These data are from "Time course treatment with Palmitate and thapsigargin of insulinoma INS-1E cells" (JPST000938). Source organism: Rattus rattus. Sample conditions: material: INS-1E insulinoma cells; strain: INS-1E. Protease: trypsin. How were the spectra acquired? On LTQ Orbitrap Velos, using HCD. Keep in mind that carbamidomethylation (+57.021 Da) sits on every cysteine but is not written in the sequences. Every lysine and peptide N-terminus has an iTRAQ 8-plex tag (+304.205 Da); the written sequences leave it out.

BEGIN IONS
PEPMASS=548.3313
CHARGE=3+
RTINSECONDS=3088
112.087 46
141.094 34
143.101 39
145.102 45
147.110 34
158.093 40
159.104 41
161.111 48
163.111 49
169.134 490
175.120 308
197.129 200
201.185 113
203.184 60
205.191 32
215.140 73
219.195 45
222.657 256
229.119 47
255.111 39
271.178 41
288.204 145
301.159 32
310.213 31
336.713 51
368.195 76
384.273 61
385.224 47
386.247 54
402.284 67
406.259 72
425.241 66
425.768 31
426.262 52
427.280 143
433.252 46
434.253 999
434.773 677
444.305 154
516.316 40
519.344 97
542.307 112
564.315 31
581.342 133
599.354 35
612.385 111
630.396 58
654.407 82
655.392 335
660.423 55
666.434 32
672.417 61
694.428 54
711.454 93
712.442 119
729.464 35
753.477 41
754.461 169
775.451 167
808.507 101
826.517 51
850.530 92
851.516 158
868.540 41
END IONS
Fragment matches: y1 +R (175.120) | y2 +I (288.204) | y3 +R (444.305) | y3^2 (222.657) | y5 +LD (672.417) | y5^2 (336.713) | y6^2 +V (386.247) | y7 +P (868.540) | y7^2 (434.773) | b1 +E (434.253) | b3 +II (660.423) | b4 +D (775.451) | y1-NH3 (158.093) | y2-NH3 (271.178) | y3-NH3 (427.280) | y5-H2O (654.407) | y5-NH3 (655.392) | y6-H2O (753.477) | y6-NH3 (754.461) | y7-H2O (850.530) | y7-NH3 (851.516) | y7-H2O^2 (425.768) | y7-NH3^2 (426.262) | a1 (406.259) | a2 (519.344) | internal-PV-CO (169.134) | internal-PV (197.129) | internal-ID (229.119) | internal-PVL (310.213) | internal-LDR (385.224) | internal-IDPV (425.241) | internal-PVLDR (581.342) | internal-PVLDRI (694.428) | Imm-R-NH3 (112.087)
Candidates:
  EIIDPVLDRIR, probability 99%
Modifications: only the fixed ones | Elemental formula: C66[13C]7H127N20[15N]O21 | Calculated monoisotopic mass: 1641.9721 Da | Explained intensity: 76% | Cleavages seen: 8 of 10 | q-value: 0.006 | Order taken from the database: L7-D8